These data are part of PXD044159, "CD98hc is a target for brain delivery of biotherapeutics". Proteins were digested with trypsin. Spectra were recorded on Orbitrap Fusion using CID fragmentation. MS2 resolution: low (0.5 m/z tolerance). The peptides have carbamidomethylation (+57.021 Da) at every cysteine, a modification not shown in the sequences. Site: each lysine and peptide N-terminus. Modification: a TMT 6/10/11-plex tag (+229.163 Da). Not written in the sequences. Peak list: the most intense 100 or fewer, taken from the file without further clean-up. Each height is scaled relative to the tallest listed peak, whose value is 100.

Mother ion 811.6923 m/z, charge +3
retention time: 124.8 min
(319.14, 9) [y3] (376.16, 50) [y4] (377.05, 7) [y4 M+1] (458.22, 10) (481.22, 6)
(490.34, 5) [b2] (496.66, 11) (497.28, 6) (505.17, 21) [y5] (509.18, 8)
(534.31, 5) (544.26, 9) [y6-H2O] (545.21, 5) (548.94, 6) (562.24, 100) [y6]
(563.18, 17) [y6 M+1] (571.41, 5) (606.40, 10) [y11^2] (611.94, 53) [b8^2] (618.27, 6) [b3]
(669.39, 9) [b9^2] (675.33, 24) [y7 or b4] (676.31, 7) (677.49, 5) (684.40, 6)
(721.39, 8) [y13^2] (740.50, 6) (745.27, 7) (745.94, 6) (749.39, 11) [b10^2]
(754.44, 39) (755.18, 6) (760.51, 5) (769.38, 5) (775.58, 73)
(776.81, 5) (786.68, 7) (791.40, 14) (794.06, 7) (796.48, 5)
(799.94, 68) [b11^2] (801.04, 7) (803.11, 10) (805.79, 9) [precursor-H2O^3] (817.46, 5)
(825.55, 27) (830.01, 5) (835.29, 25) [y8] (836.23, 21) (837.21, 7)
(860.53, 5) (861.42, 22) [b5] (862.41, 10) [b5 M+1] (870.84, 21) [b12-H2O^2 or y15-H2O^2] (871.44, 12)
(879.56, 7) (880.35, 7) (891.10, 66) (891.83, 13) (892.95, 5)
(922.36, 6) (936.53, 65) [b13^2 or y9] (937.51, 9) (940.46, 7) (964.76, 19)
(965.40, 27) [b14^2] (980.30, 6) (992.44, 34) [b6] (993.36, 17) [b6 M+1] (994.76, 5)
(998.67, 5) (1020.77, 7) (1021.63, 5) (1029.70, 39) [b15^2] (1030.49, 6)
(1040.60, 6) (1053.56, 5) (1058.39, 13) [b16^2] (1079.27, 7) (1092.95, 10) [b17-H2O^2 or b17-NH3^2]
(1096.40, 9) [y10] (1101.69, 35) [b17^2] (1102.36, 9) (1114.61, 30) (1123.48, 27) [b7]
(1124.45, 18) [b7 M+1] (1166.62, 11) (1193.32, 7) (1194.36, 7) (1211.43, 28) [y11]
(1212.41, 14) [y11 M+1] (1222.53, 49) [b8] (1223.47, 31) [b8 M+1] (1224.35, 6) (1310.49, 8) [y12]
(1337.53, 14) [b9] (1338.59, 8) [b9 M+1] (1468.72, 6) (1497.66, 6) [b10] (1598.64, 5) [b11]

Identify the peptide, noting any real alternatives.
* PYQGWMMVDCTCLGEGSGR (prob. 0.99)

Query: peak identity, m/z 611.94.
The ion b8^2 accounts for m/z 611.94: the first 8 residues (PYQGWMMV), charge 2+.

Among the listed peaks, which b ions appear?
b2, b3, b5, b6, b7, b8, b9, b10, b11, b14, b15, b16 and b17.